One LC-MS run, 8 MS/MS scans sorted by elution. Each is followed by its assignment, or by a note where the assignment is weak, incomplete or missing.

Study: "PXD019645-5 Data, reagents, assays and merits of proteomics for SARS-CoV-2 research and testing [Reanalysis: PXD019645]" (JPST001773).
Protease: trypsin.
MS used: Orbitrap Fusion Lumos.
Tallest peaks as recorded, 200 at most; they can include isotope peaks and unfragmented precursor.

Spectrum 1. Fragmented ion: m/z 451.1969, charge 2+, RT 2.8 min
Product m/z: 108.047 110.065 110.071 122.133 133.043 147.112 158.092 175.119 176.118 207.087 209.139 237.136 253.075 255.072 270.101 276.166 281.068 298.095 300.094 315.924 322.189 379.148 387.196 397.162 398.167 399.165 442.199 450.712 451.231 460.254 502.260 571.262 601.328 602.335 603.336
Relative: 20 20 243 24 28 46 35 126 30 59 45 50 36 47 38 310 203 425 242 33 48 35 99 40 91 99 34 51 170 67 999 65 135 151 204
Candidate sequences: no peptide assigned
Precursor neutral mass: 900.379 Da

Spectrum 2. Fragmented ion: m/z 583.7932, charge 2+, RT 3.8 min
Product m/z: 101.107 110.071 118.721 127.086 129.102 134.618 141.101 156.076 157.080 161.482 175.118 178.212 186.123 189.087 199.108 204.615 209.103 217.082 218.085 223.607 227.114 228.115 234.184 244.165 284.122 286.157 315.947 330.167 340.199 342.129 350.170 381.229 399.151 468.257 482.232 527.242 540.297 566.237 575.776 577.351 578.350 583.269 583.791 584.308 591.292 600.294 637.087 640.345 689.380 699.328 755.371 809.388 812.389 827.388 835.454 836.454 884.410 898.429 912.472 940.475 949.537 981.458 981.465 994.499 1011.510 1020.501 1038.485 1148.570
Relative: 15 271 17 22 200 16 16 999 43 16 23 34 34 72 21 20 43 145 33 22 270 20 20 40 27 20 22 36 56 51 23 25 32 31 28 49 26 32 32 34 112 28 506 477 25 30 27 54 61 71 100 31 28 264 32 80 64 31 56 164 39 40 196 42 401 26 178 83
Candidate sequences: not identified
Precursor neutral mass: 1165.572 Da

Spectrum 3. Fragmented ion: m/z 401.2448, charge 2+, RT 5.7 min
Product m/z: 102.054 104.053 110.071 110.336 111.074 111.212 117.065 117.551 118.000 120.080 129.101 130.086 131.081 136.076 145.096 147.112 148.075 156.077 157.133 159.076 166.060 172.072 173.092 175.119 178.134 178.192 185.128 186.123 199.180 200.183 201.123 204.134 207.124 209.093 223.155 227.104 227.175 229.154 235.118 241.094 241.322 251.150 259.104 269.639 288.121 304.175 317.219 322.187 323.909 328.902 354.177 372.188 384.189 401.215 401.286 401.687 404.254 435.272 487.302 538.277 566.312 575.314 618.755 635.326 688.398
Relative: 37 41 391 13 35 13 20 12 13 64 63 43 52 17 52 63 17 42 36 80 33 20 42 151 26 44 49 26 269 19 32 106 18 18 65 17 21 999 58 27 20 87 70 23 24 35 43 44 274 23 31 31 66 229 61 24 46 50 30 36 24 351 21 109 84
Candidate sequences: none found
Precursor neutral mass: 800.475 Da

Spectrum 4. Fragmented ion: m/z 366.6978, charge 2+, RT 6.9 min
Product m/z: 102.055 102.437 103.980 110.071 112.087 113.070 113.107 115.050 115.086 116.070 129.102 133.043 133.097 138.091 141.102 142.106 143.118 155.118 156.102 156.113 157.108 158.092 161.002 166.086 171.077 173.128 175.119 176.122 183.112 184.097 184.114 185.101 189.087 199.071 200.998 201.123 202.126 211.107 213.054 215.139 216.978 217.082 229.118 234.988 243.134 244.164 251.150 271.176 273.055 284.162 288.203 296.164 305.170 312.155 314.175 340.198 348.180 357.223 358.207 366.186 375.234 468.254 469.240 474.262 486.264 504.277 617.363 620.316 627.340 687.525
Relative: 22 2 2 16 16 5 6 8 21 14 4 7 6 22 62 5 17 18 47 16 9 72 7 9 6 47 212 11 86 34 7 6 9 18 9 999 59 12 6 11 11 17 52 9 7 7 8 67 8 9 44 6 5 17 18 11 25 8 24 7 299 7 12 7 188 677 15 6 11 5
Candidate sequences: none found
Precursor neutral mass: 731.381 Da

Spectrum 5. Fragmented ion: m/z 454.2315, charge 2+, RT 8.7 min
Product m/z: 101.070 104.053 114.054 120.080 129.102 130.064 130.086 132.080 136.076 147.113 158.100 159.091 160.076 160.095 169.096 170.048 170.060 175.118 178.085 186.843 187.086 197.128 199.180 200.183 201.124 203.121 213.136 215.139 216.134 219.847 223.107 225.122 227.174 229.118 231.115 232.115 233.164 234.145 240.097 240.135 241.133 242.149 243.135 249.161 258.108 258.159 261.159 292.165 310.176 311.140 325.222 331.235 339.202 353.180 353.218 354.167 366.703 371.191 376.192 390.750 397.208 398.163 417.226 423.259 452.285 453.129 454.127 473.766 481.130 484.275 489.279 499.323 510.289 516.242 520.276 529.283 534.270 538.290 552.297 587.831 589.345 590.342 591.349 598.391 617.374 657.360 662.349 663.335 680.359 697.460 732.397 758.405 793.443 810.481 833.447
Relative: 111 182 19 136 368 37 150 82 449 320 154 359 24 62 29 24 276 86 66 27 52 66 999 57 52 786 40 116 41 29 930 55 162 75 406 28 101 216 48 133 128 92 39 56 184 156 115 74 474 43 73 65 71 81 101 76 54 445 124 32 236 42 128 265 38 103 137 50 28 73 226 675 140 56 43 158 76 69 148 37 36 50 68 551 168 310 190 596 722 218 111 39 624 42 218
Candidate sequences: unidentified
Precursor neutral mass: 906.448 Da

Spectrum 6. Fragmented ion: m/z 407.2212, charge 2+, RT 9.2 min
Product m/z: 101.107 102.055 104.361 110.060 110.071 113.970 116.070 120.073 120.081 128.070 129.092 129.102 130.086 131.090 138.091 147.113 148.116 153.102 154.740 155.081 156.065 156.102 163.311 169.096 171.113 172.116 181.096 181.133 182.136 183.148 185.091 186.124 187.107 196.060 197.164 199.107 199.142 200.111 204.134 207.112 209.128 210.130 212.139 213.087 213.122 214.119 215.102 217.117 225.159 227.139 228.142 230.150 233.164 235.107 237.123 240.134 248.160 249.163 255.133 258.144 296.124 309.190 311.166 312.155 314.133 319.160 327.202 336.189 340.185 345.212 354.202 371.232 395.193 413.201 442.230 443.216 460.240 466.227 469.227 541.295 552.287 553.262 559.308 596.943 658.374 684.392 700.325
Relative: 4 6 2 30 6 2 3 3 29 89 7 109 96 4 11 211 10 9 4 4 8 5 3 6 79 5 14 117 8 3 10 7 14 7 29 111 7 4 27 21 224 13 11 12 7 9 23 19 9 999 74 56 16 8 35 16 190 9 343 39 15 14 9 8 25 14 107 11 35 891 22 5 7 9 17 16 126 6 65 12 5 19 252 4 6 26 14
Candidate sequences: unknown
Precursor neutral mass: 812.428 Da

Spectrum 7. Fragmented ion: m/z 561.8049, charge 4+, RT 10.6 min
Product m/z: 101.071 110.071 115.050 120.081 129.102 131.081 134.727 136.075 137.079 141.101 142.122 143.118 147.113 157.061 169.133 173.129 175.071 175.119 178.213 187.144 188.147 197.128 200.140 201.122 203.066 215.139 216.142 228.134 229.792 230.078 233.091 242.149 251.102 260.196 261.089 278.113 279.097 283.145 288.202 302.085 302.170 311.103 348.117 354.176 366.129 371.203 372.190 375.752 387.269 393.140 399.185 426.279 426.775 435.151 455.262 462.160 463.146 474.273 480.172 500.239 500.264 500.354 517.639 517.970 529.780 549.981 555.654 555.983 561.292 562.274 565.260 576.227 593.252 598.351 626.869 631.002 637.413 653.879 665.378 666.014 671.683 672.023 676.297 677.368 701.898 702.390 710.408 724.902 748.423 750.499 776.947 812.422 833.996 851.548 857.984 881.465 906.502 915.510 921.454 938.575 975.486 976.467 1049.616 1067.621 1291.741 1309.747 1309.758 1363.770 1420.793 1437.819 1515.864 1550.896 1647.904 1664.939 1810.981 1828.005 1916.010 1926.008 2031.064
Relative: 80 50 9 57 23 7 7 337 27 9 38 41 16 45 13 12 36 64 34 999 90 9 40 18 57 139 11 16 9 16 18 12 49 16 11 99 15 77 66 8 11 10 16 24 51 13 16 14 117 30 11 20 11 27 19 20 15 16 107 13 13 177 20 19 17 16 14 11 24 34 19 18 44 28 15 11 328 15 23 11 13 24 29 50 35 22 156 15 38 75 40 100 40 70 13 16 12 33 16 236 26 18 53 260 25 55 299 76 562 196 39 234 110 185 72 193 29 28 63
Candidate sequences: unassigned
Precursor neutral mass: 2243.190 Da

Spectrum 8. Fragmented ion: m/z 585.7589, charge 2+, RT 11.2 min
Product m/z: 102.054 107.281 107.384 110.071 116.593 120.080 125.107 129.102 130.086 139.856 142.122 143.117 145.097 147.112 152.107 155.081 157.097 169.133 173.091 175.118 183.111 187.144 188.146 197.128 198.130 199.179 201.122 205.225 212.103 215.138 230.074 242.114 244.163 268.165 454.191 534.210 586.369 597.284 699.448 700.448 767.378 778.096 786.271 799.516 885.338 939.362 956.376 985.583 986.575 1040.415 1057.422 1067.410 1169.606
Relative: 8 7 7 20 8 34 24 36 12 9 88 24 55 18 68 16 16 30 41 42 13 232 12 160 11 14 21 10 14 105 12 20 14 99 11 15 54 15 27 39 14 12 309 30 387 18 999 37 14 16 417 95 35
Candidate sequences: unknown
Precursor neutral mass: 1169.503 Da